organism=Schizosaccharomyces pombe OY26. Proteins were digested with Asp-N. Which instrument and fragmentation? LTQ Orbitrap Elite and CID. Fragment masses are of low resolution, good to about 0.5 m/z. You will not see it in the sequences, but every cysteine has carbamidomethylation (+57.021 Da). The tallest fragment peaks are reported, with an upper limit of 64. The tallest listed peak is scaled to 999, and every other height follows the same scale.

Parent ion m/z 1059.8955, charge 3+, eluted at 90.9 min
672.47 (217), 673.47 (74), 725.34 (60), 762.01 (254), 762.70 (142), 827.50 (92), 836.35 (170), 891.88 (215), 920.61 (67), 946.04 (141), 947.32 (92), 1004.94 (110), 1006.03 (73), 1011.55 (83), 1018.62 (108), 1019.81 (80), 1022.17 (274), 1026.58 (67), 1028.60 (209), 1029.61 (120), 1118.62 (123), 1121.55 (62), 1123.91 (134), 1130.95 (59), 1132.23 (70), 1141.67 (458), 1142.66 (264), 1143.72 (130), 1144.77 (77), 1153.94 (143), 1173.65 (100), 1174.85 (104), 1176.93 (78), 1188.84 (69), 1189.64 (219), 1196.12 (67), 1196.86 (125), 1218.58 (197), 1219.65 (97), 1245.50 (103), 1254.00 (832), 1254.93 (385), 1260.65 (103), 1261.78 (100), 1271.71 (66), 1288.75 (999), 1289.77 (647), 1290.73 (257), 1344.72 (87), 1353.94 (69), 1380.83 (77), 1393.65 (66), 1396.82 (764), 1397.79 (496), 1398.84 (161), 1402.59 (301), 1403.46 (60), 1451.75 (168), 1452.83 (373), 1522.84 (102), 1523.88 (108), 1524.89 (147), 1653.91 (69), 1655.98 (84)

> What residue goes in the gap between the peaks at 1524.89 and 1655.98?
They sit 131.09 apart, and that matches methionine (M) (residue mass 131.04).

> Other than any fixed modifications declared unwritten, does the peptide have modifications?
Nope.

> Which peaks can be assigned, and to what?
y(6) 672.47 | y(6) isotope 673.47 | b(13) 2+ 762.01 | b(14) 2+ 827.50 | b(22) 3+ 836.35 | b(15) 2+ 891.88 | b(9)-NH3 1011.55 | b(9) 1028.60 | b(9) isotope 1029.61 | y(20) 2+ 1132.23 | b(10) 1141.67 | b(10) isotope 1142.66 | b(20) 2+ 1153.94 | b(22) 2+ 1254.00 | b(11)-NH3 1271.71 | b(11) 1288.75 | b(11) isotope 1289.77 | y(24) 2+ 1380.83 | y(13) 1396.82 | y(13) isotope 1397.79 | b(25) 2+ 1402.59 | b(26) 2+ 1451.75 | b(13) 1522.84 | y(14) 1524.89 | b(14) 1653.91 | y(15) 1655.98

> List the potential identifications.
  DSNTIREVLLFPHMKPEVQAAEPTVVKE (99%)

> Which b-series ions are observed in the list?
b9, b10, b11, b13, b14, b15, b20, b22, b25 and b26.

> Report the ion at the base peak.
What appears at m/z 1288.75 is b(11), namely the first 11 residues (DSNTIREVLLF), charge 1+.

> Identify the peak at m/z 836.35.
The peak at m/z 836.35 is b(22) 3+: the first 22 residues (DSNTIREVLLFPHMKPEVQAAE), charge 3+.